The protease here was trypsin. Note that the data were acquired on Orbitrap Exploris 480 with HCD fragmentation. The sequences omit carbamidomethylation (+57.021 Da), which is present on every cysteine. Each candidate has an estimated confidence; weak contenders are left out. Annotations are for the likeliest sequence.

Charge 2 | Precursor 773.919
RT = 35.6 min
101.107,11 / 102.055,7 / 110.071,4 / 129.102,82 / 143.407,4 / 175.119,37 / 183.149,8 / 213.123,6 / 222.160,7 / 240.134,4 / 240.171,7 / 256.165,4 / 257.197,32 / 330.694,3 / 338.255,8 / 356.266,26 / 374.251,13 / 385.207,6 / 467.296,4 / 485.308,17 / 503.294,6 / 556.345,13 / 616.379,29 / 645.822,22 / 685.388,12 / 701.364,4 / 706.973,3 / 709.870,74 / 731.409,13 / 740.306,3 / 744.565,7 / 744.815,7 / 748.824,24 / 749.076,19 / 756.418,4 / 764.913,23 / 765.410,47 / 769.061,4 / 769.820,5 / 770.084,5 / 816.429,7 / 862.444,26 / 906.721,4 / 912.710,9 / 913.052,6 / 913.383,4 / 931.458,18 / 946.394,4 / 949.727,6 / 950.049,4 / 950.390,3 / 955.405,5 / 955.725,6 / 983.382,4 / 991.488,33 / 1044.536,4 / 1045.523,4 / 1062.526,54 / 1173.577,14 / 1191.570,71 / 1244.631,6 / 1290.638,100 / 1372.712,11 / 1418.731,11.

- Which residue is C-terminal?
  Arginine, symbol R.

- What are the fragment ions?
  175.119 -> y1 +R | 374.251 -> y3 +AK | 503.294 -> y4 +E | 616.379 -> y5 +L | 731.409 -> y6 +D | 862.444 -> y7 +M | 991.488 -> y8 +E | 1062.526 -> y9 +A | 1191.570 -> y10 +E | 1290.638 -> y11 +V | 645.822 -> y11 2+ | 1418.731 -> y12 +K | 709.870 -> y12 2+ | 257.197 -> b2 +KK | 356.266 -> b3 +V | 485.308 -> b4 +E | 556.345 -> b5 +A | 685.388 -> b6 +E | 816.429 -> b7 +M | 931.458 -> b8 +D | 1044.536 -> b9 +L | 1173.577 -> b10 +E | 1244.631 -> b11 +A | 1372.712 -> b12 +K | 240.171 -> b2-NH3 | 338.255 -> b3-H2O | 467.296 -> b4-H2O | 101.107 -> a1 | 764.913 -> p-H2O 2+ | 765.410 -> p-NH3 2+ | 102.055 -> imm E

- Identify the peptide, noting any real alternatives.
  {"KKVEAEMDLEAKR": "99%"}